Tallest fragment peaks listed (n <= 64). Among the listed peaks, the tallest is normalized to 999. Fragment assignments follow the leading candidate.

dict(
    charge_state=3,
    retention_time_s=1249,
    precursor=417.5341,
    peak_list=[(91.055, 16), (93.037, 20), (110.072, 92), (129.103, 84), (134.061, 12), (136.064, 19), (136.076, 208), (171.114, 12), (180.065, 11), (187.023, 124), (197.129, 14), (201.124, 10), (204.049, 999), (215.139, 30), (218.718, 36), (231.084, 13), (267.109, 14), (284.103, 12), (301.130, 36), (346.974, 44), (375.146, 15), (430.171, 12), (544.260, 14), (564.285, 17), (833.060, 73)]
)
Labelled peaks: 564.29 is y4 | 544.26 is y8++ | 301.13 is b2 | 430.17 is b3 | 215.14 is y2-CH4SO | 110.07 is imm. H | 136.08 is imm. Y
Proposed peptide: YHEEKERLM[Oxidation] 99%
Elemental formula: C53H83N15O18S | Monoisotopic mass: 1249.5761 Da | Precursor error: +3.5 ppm | Share of listed intensity explained: 21% | Bonds covered: 4 of 8 | From protein: Splicing factor 3A subunit 3 (SF3A3, Q12874) | Protein's organism: Homo sapiens | Neutral mass: 1249.580 Da

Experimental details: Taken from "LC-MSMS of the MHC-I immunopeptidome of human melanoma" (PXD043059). Derived from Homo sapiens. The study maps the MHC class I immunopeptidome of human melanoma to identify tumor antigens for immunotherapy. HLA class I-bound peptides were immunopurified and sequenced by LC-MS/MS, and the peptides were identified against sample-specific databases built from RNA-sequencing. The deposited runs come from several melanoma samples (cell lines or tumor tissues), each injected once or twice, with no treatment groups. Recorded for this sample: extract: MHC class I immunoprecipitated peptides. Digestion protocol: none (no protease). Measurements were performed with orbitrap as the instrument.